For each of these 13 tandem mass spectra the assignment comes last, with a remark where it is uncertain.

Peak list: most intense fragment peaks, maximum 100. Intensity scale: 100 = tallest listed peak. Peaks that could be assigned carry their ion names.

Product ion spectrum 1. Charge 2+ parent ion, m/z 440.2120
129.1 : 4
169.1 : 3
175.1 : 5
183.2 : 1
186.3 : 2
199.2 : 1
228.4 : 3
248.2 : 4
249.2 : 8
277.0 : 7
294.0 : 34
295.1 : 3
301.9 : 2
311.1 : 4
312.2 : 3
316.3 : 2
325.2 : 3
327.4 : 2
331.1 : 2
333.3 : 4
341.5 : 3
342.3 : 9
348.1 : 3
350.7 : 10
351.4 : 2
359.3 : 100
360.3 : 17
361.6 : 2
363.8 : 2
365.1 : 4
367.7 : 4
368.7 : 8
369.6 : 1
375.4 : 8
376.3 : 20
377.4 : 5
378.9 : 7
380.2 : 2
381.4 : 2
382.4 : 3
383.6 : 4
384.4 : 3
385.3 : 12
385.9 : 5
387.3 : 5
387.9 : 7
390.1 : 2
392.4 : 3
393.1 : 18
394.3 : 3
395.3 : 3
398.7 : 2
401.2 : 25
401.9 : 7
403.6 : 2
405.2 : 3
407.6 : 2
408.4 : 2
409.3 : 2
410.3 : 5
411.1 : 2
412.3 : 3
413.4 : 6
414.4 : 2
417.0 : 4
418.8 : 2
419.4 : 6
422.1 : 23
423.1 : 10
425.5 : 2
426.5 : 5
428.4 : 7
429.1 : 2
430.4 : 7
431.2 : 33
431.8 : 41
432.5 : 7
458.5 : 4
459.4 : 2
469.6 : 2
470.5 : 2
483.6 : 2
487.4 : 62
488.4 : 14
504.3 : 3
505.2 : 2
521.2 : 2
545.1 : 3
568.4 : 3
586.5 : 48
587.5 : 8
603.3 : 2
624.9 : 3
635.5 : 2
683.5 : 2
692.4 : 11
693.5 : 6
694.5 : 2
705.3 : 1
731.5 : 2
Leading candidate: not identified

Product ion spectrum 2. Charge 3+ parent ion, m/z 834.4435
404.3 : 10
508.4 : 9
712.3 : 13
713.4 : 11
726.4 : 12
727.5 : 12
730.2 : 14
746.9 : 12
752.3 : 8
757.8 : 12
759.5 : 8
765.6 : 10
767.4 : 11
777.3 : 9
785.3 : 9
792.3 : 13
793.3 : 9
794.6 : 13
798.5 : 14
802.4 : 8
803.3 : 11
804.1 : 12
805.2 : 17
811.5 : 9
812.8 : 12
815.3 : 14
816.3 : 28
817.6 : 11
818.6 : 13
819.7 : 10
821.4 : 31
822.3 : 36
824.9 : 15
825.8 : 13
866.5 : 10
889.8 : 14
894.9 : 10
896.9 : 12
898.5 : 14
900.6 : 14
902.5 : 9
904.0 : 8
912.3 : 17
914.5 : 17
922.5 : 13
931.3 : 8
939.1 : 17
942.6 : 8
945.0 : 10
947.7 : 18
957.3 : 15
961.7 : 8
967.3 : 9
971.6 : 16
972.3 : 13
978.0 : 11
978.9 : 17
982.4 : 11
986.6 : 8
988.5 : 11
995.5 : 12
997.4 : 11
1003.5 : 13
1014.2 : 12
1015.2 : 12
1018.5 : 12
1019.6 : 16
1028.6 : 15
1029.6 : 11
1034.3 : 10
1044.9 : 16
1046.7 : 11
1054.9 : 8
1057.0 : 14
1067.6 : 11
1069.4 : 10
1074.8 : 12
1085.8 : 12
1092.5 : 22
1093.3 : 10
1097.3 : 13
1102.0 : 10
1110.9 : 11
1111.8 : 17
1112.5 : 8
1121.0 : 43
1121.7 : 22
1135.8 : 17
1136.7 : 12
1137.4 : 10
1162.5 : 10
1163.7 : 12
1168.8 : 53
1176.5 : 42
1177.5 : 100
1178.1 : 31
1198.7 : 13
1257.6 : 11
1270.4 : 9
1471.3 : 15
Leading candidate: no confident match

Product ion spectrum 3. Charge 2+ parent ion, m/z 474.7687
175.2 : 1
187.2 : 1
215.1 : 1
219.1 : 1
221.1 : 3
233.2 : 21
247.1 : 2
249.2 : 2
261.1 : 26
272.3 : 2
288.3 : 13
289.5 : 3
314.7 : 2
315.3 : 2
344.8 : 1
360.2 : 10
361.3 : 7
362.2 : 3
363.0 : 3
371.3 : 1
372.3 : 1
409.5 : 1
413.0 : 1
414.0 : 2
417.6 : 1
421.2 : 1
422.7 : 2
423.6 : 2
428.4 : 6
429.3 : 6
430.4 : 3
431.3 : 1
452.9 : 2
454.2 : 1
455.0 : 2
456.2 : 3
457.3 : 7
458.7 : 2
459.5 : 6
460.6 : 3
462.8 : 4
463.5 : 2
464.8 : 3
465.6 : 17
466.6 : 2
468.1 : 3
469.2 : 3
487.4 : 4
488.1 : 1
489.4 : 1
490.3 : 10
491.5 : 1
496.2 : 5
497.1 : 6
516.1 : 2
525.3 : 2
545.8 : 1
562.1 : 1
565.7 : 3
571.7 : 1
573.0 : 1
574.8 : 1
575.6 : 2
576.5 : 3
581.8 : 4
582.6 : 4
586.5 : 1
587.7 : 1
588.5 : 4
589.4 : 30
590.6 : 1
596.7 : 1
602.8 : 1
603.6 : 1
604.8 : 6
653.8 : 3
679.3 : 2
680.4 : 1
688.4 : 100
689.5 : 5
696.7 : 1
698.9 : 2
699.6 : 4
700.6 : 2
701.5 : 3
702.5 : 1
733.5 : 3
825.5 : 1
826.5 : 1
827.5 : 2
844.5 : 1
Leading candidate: no confident match

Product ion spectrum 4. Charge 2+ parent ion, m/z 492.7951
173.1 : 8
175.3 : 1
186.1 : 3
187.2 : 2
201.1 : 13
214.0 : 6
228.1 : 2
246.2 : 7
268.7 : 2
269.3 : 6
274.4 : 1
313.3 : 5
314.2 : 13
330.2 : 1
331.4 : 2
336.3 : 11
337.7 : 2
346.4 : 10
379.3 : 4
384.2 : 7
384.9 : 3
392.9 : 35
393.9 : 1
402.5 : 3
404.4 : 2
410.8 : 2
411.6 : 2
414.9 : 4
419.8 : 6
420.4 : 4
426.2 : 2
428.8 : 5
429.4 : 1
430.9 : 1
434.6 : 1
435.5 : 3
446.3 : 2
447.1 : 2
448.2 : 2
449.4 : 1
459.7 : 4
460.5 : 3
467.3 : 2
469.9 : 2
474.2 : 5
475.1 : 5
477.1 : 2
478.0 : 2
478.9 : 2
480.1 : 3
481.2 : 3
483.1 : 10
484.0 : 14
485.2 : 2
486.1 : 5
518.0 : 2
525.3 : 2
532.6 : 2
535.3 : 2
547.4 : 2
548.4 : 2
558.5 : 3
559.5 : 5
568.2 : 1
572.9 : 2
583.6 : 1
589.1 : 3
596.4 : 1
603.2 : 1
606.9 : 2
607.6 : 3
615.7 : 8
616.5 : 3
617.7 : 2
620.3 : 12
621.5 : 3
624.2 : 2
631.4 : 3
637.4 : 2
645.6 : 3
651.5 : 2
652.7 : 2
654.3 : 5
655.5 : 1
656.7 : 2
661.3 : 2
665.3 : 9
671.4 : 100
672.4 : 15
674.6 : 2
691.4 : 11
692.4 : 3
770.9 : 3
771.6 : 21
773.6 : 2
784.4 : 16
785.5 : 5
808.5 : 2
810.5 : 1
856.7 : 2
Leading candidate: unknown

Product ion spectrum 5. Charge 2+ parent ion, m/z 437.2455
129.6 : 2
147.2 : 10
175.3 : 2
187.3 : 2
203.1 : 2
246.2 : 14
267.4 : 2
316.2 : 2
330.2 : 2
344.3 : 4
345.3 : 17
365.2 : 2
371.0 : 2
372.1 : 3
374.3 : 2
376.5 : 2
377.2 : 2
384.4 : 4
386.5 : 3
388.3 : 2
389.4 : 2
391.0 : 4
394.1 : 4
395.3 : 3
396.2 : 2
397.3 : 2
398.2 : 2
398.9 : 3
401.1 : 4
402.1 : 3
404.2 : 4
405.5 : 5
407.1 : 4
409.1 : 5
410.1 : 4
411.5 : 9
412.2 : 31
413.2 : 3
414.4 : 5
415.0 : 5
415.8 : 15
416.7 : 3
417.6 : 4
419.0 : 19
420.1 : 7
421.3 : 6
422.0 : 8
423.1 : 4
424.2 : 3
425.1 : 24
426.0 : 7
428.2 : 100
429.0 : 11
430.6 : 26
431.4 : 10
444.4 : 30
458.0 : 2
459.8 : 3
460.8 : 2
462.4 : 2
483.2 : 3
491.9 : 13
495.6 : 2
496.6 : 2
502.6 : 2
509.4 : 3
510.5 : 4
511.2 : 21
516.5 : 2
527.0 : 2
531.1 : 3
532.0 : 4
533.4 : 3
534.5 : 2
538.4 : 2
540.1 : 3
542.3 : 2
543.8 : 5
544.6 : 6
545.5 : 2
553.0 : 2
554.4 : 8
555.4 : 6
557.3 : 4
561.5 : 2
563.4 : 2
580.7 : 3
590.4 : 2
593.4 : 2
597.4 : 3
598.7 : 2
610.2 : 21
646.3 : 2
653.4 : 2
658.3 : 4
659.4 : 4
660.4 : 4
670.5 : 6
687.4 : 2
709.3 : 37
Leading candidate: unknown

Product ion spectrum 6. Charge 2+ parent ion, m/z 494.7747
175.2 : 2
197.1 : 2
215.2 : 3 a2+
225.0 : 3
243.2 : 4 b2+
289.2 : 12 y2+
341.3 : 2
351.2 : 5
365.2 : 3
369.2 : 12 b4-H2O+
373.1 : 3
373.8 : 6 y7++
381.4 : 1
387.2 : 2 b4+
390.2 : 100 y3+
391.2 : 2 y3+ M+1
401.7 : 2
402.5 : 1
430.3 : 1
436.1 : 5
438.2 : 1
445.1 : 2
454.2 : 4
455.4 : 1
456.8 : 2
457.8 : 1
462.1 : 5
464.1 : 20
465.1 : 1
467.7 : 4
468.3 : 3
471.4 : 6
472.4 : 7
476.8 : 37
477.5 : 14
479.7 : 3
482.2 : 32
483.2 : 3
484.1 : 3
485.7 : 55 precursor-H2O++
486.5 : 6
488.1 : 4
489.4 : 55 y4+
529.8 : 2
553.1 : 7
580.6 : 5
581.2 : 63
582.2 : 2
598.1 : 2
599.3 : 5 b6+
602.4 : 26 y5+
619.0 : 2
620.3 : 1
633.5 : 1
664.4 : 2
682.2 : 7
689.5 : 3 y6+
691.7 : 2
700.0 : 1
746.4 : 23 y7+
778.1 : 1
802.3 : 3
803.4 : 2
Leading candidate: ELGSLVTNR
How sure: 99%
Modifications: none | Monoisotopic mass: 987.5349 Da | Precursor error: -0.1 ppm | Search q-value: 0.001

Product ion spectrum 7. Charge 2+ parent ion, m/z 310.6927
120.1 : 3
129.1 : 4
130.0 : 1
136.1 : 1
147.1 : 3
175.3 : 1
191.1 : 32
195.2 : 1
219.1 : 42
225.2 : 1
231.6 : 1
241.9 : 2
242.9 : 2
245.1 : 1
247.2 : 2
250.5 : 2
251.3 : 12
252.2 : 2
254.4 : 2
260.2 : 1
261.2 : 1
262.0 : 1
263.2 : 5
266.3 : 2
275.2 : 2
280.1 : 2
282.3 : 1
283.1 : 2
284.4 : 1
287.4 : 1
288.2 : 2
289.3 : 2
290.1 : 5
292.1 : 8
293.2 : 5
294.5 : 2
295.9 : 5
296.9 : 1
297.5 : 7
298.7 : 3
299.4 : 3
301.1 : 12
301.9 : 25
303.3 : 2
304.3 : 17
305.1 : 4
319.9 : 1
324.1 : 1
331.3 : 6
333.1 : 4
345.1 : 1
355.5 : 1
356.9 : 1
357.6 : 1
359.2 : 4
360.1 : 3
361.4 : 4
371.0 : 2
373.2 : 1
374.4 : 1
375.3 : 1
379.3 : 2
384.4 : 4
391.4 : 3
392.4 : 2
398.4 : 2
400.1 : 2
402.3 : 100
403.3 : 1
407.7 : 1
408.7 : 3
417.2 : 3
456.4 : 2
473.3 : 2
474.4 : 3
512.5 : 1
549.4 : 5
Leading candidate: unidentified

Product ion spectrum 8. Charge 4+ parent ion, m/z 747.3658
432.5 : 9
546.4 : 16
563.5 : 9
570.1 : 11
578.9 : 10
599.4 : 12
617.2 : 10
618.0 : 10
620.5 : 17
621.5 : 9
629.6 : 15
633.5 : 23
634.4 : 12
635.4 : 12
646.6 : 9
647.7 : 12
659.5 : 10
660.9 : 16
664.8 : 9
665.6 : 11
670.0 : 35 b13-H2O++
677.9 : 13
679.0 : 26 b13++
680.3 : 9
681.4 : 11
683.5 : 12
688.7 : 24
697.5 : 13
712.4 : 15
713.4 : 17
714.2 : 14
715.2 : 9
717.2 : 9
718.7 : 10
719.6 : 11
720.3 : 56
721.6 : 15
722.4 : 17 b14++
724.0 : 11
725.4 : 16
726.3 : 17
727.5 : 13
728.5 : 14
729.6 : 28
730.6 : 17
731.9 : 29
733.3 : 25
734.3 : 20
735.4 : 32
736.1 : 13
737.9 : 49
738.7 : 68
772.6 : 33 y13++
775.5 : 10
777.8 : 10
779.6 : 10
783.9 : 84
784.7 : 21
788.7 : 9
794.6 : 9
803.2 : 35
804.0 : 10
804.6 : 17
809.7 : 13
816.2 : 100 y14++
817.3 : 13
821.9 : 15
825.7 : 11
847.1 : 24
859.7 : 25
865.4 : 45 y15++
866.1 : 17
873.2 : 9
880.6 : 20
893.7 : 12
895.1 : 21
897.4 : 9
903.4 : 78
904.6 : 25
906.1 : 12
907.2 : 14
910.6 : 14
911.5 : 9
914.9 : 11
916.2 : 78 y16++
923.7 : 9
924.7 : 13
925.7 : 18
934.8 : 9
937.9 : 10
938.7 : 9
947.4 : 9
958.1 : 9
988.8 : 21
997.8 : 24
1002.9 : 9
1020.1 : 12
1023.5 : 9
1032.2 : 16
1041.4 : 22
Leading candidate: LGQHAQGTISYTVSPVHTMQTWVDMAK
How sure: 60%

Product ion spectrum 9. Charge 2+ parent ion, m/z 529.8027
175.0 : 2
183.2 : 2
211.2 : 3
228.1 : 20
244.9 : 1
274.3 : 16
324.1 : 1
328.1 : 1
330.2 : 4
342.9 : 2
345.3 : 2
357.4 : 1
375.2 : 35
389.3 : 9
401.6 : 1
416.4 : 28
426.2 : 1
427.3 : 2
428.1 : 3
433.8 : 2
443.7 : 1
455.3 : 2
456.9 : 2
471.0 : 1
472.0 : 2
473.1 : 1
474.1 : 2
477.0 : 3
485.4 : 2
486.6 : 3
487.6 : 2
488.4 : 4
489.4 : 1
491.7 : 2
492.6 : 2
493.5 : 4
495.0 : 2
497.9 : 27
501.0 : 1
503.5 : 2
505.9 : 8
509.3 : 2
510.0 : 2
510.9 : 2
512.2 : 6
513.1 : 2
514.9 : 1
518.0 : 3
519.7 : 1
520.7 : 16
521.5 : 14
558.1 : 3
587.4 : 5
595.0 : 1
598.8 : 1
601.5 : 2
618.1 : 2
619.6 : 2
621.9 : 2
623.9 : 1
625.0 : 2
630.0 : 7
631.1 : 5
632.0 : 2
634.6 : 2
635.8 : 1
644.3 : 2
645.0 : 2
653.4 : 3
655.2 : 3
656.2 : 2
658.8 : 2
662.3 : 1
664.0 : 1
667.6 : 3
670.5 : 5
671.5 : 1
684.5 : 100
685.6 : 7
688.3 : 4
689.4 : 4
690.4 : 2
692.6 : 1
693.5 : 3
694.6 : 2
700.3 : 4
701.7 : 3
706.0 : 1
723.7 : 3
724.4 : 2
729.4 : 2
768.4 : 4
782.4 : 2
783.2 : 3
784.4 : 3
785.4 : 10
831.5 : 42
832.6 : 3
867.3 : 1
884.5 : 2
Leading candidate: no confident match

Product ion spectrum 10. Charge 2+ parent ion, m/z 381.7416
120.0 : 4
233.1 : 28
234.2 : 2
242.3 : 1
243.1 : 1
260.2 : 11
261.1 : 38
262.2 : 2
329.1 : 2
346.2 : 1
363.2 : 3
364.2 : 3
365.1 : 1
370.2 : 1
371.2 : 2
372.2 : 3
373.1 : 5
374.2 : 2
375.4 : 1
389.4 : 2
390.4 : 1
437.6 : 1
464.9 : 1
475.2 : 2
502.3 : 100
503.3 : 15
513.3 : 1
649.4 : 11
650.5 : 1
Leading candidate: no peptide assigned

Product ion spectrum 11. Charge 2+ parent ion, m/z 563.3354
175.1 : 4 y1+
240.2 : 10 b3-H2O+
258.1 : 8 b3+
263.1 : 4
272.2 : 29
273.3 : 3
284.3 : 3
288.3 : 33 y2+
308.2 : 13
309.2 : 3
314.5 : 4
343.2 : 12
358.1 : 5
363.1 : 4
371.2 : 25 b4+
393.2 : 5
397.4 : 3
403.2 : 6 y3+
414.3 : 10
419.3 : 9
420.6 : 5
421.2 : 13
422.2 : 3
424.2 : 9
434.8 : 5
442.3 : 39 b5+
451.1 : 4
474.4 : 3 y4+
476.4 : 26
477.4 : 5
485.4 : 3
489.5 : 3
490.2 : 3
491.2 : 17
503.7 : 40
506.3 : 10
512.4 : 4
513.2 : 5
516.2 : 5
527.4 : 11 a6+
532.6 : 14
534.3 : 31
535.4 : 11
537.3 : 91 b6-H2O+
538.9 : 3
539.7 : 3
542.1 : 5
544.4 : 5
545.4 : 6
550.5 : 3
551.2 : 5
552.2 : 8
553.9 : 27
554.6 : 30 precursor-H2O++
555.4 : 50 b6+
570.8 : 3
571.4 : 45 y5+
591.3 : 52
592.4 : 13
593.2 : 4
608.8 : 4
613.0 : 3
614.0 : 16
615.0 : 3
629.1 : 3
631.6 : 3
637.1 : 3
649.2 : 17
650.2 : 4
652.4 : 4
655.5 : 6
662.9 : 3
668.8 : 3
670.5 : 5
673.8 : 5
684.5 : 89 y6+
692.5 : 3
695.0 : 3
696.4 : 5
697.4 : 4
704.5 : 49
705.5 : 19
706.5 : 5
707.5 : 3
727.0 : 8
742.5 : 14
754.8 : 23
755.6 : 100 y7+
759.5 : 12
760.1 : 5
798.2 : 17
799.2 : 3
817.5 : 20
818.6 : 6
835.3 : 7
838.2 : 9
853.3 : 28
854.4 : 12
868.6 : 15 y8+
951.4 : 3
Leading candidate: GSLIALPADLR
How sure: 99%
Modifications: none | Monoisotopic mass: 1124.6554 Da | Precursor error: +0.8 ppm | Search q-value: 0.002

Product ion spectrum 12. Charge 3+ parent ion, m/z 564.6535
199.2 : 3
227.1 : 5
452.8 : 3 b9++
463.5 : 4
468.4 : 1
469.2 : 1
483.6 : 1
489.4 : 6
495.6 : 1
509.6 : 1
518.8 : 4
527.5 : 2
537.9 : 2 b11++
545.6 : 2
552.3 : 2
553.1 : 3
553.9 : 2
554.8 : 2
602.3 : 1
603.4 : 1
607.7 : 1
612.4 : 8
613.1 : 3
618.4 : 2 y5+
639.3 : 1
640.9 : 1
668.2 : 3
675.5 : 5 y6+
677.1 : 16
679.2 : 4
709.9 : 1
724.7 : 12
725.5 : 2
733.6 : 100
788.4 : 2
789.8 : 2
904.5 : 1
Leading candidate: NVGGHRIAVIGQAFPR
How sure: 75%

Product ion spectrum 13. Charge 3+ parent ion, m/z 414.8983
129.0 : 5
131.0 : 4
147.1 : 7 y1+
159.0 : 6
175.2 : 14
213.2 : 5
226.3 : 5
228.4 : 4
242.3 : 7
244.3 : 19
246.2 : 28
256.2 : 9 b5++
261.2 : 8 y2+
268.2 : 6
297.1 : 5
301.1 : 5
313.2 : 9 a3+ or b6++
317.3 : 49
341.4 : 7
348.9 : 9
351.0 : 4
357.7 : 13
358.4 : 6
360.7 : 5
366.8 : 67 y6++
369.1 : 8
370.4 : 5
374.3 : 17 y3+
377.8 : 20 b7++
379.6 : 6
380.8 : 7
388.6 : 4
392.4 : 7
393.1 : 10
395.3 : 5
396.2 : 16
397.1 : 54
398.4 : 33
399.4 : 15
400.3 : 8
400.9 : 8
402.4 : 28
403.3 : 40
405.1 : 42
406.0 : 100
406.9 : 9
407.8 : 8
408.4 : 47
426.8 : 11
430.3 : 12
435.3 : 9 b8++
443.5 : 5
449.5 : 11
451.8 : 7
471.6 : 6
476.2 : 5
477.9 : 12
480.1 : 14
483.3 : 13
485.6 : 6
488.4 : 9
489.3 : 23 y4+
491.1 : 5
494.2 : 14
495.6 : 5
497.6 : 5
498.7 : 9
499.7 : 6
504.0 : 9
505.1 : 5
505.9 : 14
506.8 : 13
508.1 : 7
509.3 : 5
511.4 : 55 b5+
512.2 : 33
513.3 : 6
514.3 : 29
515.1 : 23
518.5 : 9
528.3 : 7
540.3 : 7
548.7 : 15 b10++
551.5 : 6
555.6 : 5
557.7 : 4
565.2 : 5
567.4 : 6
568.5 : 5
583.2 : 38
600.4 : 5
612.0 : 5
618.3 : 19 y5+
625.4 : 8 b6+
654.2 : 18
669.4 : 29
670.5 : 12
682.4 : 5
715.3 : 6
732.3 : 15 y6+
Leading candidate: RAIGINEDINK
How sure: 95%
Modifications: none | Monoisotopic mass: 1241.6728 Da | Precursor error: +0.2 ppm | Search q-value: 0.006

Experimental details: Species listed for the study: Bathymodiolus thermophilus and Bathymodiolus azoricus. For digestion, trypsin was used. Fragments were measured at unit resolution, so match them within 0.5 m/z.